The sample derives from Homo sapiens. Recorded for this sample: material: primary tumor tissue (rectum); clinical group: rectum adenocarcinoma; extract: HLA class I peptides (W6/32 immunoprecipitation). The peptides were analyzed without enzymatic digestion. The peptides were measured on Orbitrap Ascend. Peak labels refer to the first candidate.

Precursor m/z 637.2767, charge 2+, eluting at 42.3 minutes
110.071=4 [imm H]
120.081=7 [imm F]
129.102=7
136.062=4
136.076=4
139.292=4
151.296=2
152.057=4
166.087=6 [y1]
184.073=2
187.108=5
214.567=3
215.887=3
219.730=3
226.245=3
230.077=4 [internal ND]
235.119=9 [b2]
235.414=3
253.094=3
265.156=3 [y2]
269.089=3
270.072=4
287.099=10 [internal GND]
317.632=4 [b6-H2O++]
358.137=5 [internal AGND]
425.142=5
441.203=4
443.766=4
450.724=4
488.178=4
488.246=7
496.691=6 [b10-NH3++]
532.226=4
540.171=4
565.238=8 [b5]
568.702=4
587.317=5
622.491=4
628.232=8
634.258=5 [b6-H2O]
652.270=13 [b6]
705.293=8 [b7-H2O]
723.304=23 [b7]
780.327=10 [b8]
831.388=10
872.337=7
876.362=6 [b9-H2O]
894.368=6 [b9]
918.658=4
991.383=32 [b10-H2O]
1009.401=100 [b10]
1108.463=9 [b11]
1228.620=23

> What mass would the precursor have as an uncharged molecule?
Evaluating 2 × (m/z − 1.00728) gives 1272.539 Da.

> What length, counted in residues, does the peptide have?
12 residues.

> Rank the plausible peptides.
* HPESNSAGNDVF [0.99]

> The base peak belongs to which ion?
m/z 1009.401 = b10; the first 10 residues (HPESNSAGND), charge 1+.

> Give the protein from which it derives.
Chloride intracellular channel protein 6 (CLIC6, Q96NY7), residues 563 to 574.

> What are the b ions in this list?
b2, b5, b6, b7, b8, b9, b10 and b11.